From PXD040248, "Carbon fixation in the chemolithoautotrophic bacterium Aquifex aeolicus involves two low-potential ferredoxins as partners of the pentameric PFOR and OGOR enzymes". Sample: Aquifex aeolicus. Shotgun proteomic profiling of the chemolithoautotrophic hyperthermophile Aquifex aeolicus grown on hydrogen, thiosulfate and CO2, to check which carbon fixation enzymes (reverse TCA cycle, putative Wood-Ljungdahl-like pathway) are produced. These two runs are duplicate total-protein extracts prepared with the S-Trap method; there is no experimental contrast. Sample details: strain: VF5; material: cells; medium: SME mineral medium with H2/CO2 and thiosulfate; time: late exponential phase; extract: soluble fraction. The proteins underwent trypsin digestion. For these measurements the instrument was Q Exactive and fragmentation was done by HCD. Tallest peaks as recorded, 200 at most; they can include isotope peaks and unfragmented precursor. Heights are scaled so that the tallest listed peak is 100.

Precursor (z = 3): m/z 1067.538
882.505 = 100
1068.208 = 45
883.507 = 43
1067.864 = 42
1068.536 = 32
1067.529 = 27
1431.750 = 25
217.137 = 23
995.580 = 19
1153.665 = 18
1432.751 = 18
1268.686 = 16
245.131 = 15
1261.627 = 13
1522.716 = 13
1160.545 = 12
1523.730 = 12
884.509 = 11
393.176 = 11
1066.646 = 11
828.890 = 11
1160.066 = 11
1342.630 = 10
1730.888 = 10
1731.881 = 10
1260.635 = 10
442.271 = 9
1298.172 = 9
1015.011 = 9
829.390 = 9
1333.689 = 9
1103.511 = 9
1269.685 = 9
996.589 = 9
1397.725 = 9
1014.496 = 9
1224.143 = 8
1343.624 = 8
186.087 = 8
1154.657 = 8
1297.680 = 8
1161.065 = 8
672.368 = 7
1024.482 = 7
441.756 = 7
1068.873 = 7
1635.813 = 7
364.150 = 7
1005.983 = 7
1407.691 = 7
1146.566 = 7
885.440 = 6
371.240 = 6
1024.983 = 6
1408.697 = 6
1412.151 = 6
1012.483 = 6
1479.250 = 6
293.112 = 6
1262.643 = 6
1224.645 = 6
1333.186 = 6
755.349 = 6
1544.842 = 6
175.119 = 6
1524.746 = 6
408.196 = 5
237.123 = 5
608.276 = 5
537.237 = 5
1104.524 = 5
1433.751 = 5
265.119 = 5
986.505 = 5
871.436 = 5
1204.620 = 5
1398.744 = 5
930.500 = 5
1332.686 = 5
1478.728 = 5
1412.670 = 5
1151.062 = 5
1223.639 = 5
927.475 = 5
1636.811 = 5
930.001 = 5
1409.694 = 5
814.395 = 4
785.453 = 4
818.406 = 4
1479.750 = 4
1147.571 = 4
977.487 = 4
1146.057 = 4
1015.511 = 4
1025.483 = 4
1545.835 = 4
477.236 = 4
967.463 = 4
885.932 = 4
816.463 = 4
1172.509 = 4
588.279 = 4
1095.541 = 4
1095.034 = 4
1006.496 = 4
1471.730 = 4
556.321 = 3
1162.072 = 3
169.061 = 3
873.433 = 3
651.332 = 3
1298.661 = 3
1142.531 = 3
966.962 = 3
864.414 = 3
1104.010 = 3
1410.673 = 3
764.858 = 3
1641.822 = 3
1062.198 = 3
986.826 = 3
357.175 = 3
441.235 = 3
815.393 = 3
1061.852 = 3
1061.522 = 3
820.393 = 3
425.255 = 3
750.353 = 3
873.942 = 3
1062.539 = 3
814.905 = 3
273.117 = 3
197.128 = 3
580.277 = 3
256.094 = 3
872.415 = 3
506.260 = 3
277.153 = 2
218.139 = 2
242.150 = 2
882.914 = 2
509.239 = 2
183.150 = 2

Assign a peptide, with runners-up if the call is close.
MLYEAFKEC[+57.0215]GIKGEIYDSALPLTEAPVR, probability 0.99

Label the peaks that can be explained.
- 175.119: y1
- 197.128: PV internal
- 217.137: a2
- 218.139: a2 13C
- 245.131: b2
- 265.119: YE-CO internal
- 277.153: y5-H2O(2+)
- 293.112: YE internal
- 364.150: YEA internal
- 371.240: y3
- 408.196: b3
- 425.255: y4-NH3
- 441.235: PLTE internal
- 441.756: y8(2+)
- 442.271: y4
- 477.236: LYEA internal
- 509.239: a4
- 537.237: b4
- 580.277: a5
- 608.276: b5
- 672.368: y6
- 755.349: b6
- 785.453: y7
- 820.393: b14-NH3(2+)
- 828.890: b14(2+)
- 829.390: b14(2+) 13C
- 882.505: y8
- 883.507: y8 13C
- 884.509: y8 13C2
- 885.440: b15(2+)
- 930.001: y17(2+)
- 930.500: y17(2+) 13C
- 966.962: b16(2+)
- 967.463: b16(2+) 13C
- 995.580: y9
- 996.589: y9 13C
- 1012.483: b8
- 1024.482: b17(2+)
- 1024.983: b17(2+) 13C
- 1025.483: b17(2+) 13C2
- 1061.522: precursor-H2O(3+)
- 1061.852: precursor-H2O(3+) 13C
- 1103.511: b19(2+)
- 1104.010: b19(2+) 13C
- 1151.062: b20-H2O(2+)
- 1153.665: y11
- 1160.066: b20(2+)
- 1172.509: b9
- 1223.639: y22(2+)
- 1224.143: y22(2+) 13C
- 1224.645: y22(2+) 13C2
- 1268.686: y12
- 1269.685: y12 13C
- 1332.686: y24(2+)
- 1333.186: y24(2+) 13C
- 1333.689: y24(2+) 13C2
- 1342.630: b11
- 1343.624: b11 13C
- 1431.750: y13
- 1432.751: y13 13C
- 1433.751: y13 13C2
- 1478.728: y26(2+)
- 1544.842: y14
- 1545.835: y14 13C
- 1730.888: y16
- 1731.881: y16 13C

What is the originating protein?
Succinyl-CoA ligase beta subunit (sucC1, O67330), residues 374 to 401.